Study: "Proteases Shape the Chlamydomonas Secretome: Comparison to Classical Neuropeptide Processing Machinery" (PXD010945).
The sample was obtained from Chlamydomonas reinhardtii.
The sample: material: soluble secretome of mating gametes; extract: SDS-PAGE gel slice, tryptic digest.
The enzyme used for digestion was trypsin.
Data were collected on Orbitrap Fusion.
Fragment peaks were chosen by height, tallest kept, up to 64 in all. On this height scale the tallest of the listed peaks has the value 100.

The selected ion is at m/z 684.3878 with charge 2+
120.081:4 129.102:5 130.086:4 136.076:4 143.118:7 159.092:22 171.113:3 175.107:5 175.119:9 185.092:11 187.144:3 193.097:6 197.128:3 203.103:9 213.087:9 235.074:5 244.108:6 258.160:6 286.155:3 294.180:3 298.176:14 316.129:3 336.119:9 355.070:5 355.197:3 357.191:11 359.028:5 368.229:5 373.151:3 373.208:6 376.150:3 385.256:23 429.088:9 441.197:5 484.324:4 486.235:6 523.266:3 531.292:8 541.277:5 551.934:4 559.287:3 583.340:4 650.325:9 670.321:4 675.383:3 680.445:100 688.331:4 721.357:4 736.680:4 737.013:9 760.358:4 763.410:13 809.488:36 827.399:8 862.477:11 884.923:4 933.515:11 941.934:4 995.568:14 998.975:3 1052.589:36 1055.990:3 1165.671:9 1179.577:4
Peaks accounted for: 175.119 -> y(1)+; 385.256 -> y(3)+; 484.324 -> y(4)+; 680.445 -> y(6)+; 809.488 -> y(7)+; 995.568 -> y(8)+; 1052.589 -> y(9)+; 1165.671 -> y(10)+; 583.340 -> y(10)++; 203.103 -> b(2)+; 373.208 -> b(4)+; 559.287 -> b(5)+; 688.331 -> b(6)+; 368.229 -> y(3)-NH3+; 185.092 -> b(2)-H2O+; 298.176 -> b(3)-H2O+; 355.197 -> b(4)-H2O+; 541.277 -> b(5)-H2O+; 670.321 -> b(6)-H2O+; 175.107 -> a(2)+; 531.292 -> a(5)+; 675.383 -> p-H2O++; 143.118 -> internal-LG-CO; 171.113 -> internal-LG; 197.128 -> internal-PV; 244.108 -> internal-GW; 316.129 -> internal-WE; 357.191 -> internal-LGW; 373.151 -> internal-GWE; 486.235 -> internal-LGWE; 159.092 -> imm(W)
Sequence: TTLGWEPVVPLR
Match confidence: firm
Mass error: +0.1 ppm
Bond coverage: 8 of 11
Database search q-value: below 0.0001
Protein match: UDP-glucuronate decarboxylase (CHLRE_03g169400v5, A8IEW6)
Residues: 300-311
Species: Chlamydomonas reinhardtii
Observed mass: 1366.761 Da